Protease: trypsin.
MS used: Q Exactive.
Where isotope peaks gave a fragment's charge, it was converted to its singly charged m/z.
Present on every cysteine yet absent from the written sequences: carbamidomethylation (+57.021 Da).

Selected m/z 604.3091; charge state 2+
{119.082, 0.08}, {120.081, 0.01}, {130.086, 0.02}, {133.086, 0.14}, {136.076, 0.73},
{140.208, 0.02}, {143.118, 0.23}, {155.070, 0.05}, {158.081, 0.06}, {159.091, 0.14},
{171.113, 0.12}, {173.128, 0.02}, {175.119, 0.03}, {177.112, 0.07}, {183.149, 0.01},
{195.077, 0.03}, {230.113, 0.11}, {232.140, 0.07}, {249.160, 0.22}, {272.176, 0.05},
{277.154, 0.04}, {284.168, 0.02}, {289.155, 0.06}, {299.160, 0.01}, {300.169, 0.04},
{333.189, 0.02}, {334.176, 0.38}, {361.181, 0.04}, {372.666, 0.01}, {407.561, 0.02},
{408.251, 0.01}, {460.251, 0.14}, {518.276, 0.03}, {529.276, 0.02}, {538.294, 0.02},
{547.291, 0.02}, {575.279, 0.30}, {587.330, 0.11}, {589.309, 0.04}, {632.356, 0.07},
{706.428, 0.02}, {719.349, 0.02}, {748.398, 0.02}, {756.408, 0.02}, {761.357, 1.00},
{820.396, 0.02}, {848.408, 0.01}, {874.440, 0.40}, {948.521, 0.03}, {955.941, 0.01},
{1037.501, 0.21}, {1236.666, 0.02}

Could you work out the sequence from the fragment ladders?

Precursor m/z 604.3091 at 2+ works out to 1206.604 Da neutral mass.

y series read C-terminus first; origin at water plus a proton (19.018):
y1 175.119: +156.101 = R
y2 232.140: +57.021 = G
y3 361.181: +129.041 = E
y4 460.251: +99.070 = V
y5 575.279: +115.028 = D
y6 761.357: +186.078 = W
y7 874.440: +113.083 = L/I
y8 1037.501: +163.061 = Y
Final y -> MH+: 170.11 = a gap consistent with A + V, or G + L/I

b series, read from the N-terminus, starting from a proton (1.007):
b2 171.113: +170.106 = a gap consistent with A + V, or G + L/I
b3 334.176: +163.063 = Y

What the steps support is {170.106}YLWDVEGR; they leave the rest open. Leu and Ile weigh the same, so both are written L.

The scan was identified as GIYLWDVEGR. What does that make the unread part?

170.106 Da is GI, whose residues add up to 170.106.
The whole peptide comes to 1206.603 Da, against 1206.604 measured.

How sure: firm
Identified fragments:
136.076: imm(Y)
143.118: a2
159.091: imm(W)
171.113: b2
175.119: y1
232.140: y2
249.160: int(IY-28)
272.176: int(LW-28)
277.154: int(IY)
300.169: int(LW)
334.176: b3
361.181: y3
372.666: y6-17^2+
460.251: y4
575.279: y5
761.357: y6
874.440: y7
1037.501: y8